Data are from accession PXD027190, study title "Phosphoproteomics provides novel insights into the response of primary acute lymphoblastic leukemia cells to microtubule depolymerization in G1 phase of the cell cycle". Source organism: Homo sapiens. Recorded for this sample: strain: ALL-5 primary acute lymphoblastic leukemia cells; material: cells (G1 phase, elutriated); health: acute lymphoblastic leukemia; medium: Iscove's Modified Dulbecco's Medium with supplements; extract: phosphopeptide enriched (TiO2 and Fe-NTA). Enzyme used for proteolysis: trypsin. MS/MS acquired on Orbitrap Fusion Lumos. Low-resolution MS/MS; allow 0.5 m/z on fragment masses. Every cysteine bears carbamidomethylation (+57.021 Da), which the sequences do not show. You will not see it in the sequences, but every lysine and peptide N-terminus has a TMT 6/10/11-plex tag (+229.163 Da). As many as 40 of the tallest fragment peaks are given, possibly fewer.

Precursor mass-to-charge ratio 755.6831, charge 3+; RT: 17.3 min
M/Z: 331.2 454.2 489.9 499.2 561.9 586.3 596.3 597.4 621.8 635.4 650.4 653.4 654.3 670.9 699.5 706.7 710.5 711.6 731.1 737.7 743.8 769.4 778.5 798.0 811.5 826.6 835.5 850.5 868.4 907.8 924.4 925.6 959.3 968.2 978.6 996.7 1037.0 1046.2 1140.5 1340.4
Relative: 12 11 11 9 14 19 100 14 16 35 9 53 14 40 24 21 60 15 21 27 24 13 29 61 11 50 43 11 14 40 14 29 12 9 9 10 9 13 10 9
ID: QAAS(ph)QESEEAGGTGGPPAGVR (likely); or QAASQES(ph)EEAGGTGGPPAGVR (unlikely)
Same sequence; the site is what is uncertain.
Measured neutral mass: 2264.027 Da
What each peak is, assuming the first:
331.2	y3
489.9	y12-H2O 2+
499.2	y5 or y12 2+
596.3	y6
597.4	y6 iso1
621.8	b10-H3PO4 2+
635.4	y7-H2O or b9 2+
650.4	b11-H3PO4 2+
653.4	y7
654.3	y7 iso1
670.9	b10 2+
699.5	b11 2+
710.5	y8
711.6	y8 iso1
769.4	b13-H2O 2+
778.5	b13 2+
798.0	b14-H2O 2+
811.5	y9
826.6	b15-H2O 2+ or b6-H3PO4
835.5	b15 2+
850.5	y10-H2O
868.4	y10
924.4	b6
925.6	y11
968.2	b18 2+
1037.0	b20-H2O 2+
1046.2	b20 2+
1140.5	b8